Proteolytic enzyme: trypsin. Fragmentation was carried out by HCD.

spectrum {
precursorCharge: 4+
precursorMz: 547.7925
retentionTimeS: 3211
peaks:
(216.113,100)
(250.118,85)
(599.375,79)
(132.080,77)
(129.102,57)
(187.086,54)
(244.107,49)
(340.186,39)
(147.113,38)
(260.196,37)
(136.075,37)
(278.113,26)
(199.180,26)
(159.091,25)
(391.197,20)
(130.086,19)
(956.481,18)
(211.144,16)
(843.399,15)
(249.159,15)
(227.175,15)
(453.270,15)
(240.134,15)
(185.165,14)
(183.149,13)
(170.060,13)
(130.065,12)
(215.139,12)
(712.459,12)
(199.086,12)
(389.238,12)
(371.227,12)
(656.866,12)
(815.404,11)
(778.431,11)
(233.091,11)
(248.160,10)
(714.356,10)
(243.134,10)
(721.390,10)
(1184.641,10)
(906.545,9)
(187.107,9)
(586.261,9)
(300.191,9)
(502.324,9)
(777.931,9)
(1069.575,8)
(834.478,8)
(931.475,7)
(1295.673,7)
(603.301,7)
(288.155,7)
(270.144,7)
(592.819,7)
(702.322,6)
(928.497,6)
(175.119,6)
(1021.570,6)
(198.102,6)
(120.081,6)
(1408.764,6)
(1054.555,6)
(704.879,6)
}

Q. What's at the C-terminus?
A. K, that is, lysine.

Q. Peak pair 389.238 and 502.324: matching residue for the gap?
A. They sit 113.086 apart, and that matches leucine or isoleucine (L/I) (residue mass 113.084).

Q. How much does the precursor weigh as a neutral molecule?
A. Result 2187.141 Da; calc: (m/z − 1.00728) × 4.

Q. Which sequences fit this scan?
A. GWNYILEKYDGHLPIEIK
Assignment confidence: firm, 99%

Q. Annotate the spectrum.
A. 147.11 y1; 260.20 y2; 389.24 y3; 502.32 y4; 599.38 y5; 300.19 y5++; 712.46 y6; 906.55 y8; 1021.57 y9; 1184.64 y10; 592.82 y10++; 656.87 y11++; 721.39 y12++; 777.93 y13++; 834.48 y14++; 244.11 b2; 129.10 y1-H2O; 130.09 y1-NH3; 371.23 y3-H2O; 216.11 a2; 183.15 internal LP-CO; 199.18 internal IL-CO; 211.14 internal LP; 215.14 internal LE-CO; 227.18 internal IL; 243.13 internal LE; 250.12 internal NY-CO; 278.11 internal NY; 340.19 internal PIE; 391.20 internal NYI; 453.27 internal LPIE; 136.08 imm. Y; 159.09 imm. W; 778.43 y13++ 13C

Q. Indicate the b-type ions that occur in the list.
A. b2.

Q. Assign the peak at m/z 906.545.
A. The peak at m/z 906.545 is y8: the last 8 residues (GHLPIEIK), charge 1+.

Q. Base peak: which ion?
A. The ion observed at m/z 216.113 is a2. It represents the first 2 residues (GW), charge 1+, minus CO.

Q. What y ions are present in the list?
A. y1, y2, y3, y4, y5, y6, y8, y9, y10, y11, y12, y13 and y14.